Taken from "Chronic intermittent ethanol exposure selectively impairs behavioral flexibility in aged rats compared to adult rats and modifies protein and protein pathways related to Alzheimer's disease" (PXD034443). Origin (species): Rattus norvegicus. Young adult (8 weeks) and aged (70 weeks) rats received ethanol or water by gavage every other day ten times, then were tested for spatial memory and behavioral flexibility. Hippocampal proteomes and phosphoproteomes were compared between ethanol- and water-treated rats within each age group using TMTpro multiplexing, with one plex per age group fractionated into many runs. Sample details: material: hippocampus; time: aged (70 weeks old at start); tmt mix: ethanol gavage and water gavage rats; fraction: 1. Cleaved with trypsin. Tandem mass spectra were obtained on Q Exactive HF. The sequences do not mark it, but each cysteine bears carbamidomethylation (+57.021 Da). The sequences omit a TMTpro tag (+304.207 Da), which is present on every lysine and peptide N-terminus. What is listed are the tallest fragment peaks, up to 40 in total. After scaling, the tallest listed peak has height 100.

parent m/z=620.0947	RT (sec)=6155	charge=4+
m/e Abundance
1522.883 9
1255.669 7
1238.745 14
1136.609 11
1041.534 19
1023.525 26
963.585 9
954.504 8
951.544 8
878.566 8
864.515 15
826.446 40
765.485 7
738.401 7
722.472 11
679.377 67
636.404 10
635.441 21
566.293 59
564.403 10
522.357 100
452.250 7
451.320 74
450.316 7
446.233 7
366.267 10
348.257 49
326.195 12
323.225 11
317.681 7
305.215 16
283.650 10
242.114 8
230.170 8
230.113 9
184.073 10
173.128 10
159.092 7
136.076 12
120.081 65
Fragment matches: y1 at 451.320, y2 at 522.357, y3 at 635.441, y4 at 722.472, y6 at 951.544, b1 at 452.250, b2 at 566.293, b3 at 679.377, b4 at 826.446, b5 at 954.504, b6 at 1041.534, b8 at 1255.669, b6-H2O at 1023.525, b7-H2O at 1136.609, imm(F) at 120.081, cleaved tag at 305.215
Assignment: M[Oxidation]NLFQSITSALDNSLAK
Reliability: 99%
Close rivals: none
Mods: oxidation on M1 | Calculated monoisotopic mass: 2476.3493 Da | Precursor error: +0.2 ppm | Intensity explained: 67% | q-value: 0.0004 | Protein: 2-oxoisovalerate dehydrogenase subunit beta, mitochondrial (Bckdhb, P35738) | Protein positions: 69-85 | Protein's organism: Rattus norvegicus | Order not shown by the fragments: I7-T8, S9-L11, D12-N13